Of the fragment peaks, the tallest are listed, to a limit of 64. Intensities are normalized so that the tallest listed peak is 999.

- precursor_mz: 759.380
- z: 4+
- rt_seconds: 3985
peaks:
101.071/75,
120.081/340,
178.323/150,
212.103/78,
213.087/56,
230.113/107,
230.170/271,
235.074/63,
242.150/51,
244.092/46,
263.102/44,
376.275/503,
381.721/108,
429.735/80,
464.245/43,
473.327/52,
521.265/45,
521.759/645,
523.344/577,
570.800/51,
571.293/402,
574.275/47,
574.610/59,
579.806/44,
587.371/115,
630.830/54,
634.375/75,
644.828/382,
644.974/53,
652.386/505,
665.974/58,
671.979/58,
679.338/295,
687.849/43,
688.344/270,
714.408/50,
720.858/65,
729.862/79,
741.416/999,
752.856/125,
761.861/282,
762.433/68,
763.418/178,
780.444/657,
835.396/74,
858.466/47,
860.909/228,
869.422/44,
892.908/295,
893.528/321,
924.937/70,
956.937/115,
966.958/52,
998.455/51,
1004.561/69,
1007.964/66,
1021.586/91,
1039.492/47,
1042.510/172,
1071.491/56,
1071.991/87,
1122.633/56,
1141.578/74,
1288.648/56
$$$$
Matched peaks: 780.444 -> y(4)+; 521.759 -> b(9)++; 523.344 -> y(2)+; 652.386 -> y(3)+; 376.275 -> y(1)+; 571.293 -> b(10)++; 644.828 -> b(11)++; 120.081 -> imm. F; 893.528 -> y(5)+; 892.908 -> b(15)++; 679.338 -> b(12)-H2O++; 761.861 -> b(13)++; 230.170 -> cleaved tag; 688.344 -> b(12)++; 763.418 -> y(4)-NH3+; 1042.510 -> b(9)+; 752.856 -> b(13)-H2O++; 956.937 -> b(16)++; 381.721 -> y(4)-H2O++; 230.113 -> QT internal; 1021.586 -> y(6)+; 1071.991 -> b(18)++ M+1; 429.735 -> b(7)++; 212.103 -> QT-H2O internal; 634.375 -> y(3)-H2O+; 101.071 -> imm. Q; 1141.578 -> b(10)+; 835.396 -> b(14)++; 1004.561 -> y(6)-NH3+; 762.433 -> y(4)-H2O+; 235.074 -> SM(ox) internal; 1122.633 -> y(7)+; 1288.648 -> b(11)+; 1071.491 -> b(18)++; 998.455 -> b(17)-H2O++; 242.150 -> QI internal; 714.408 -> b(5)+; 858.466 -> b(7)+; 244.092 -> DQ internal; 263.102 -> FD internal; 464.245 -> b(8)-H2O++
First choice: (tmt)-RAGAEGSSN(-nh3)VFSM(ox)FDQTQIQEFK(tmt)
Probability correct: 0.75
Precursor neutral mass: 3033.491 Da

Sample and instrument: The sample material stems from Mus musculus. Sample conditions: strain: C57BL/6J; material: quadriceps muscle; extract: TiO2 phosphopeptide enrichment (acetyl-lysine flow-through); sex: female; mixed groups: young, aged, aged + Corylin, pooled reference. The proteins had been digested by trypsin. For these measurements the instrument was Orbitrap Fusion Lumos.